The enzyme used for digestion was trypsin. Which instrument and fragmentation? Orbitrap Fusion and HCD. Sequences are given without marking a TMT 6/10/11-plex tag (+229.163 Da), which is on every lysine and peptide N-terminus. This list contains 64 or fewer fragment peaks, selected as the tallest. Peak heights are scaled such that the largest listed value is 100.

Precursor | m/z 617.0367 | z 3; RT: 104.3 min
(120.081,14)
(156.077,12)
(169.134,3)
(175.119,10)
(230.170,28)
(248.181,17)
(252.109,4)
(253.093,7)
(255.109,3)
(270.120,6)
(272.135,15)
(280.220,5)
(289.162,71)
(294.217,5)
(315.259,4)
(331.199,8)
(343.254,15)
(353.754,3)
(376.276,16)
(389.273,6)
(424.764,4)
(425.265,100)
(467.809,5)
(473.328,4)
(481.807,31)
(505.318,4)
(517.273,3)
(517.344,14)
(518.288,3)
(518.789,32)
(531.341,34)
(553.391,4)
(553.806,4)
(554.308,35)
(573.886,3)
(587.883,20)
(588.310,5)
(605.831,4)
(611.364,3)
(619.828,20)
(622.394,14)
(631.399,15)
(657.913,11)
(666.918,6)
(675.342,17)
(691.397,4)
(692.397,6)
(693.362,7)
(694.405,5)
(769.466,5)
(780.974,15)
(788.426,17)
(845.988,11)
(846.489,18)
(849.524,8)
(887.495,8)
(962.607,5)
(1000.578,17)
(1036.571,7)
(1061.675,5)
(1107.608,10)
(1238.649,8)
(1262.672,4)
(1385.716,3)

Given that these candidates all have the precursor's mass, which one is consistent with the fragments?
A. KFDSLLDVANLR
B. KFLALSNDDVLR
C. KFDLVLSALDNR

KFDLVLSALDNR, labeled C. Matching b and y ions: 6 for A, 3 for B and 20 for C.

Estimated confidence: very strong, 99%
Interpreted peaks:
425.27,b(3)++
289.16,y(2)
531.34,b(5)++
481.81,b(4)++
230.17,whole tag
587.88,b(6)++
675.34,y(6)
1000.58,y(9)
788.43,y(7)
631.40,b(7)++
780.97,b(10)++
272.14,y(2)-NH3
120.08,Imm-F
622.39,b(7)-H2O++
657.91,b(8)-H2O++
175.12,y(1)
887.50,y(8)
849.52,b(3)
666.92,b(8)++
962.61,b(4)
294.22,b(1)++
588.31,y(5)
1061.68,b(5)
1262.67,y(11)
611.36,parent-NH3+++
517.27,y(4)